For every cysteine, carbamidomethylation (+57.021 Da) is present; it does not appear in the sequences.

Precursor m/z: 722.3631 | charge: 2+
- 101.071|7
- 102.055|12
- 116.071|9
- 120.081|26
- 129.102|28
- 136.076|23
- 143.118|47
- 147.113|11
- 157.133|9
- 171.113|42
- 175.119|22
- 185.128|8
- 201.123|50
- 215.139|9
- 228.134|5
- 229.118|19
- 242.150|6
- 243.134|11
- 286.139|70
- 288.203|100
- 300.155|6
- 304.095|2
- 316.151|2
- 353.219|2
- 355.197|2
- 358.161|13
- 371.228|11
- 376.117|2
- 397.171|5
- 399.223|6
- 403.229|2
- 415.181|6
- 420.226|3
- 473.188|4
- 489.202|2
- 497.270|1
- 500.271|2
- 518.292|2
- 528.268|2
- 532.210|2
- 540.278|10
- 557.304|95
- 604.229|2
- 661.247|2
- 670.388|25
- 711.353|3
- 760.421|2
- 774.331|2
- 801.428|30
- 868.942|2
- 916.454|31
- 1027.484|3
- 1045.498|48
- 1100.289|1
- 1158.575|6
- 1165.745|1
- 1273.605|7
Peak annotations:
175.119: y1 +R
288.203: y2 +L
403.229: y3 +D
557.304: y5 +PG
670.388: y6 +L
801.428: y7 +M
916.454: y8 +D
1045.498: y9 +E
1158.575: y10 +I
1273.605: y11 +D
171.113: b2 +GL
286.139: b3 +D
399.223: b4 +I
528.268: b5 +E
774.331: b7 +DM
540.278: y5-NH3
1027.484: y9-H2O
143.118: a2
371.228: a4
500.271: a5
201.123: internal LD-CO
215.139: internal IE-CO
229.118: internal LD
243.134: internal IE
358.161: internal DIE
376.117: internal EDM
473.188: internal DIED
489.202: internal IEDM
102.055: imm E
ID: GLDIEDMLPGDLR (0.99)
Chemical formula: C61H102N16O22S; Theoretical neutral mass: 1442.7075 Da; Error: +2.8 ppm; Bond coverage: 10 of 12; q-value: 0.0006; Protein match: Carbonic anhydrase (CA6, A0A452DMT4); Protein positions: 198-210; Protein's organism: Capra hircus; Precursor neutral mass: 1442.712 Da

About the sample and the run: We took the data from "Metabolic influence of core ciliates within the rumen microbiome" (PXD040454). Taxonomy: Capra hircus. Conditions of this sample: material: rumen fluid. Peptides were produced with trypsin as the protease. Tandem mass spectra were obtained on Q Exactive HF.